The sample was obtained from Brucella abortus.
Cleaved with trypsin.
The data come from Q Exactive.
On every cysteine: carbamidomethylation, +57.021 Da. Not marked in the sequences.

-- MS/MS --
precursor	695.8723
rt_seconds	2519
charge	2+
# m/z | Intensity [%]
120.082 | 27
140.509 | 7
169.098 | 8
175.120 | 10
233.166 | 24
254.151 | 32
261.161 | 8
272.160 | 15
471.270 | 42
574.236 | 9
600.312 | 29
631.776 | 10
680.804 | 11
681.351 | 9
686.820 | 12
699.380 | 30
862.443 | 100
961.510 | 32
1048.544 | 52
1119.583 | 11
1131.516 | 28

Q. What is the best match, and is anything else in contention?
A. GTLASVYVEPQAR, 99%

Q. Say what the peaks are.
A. 175.120 [y1], 254.151 [b3-18], 272.160 [b3], 471.270 [y4], 600.312 [y5], 699.380 [y6], 862.443 [y7], 961.510 [y8], 1048.544 [y9], 1119.583 [y10]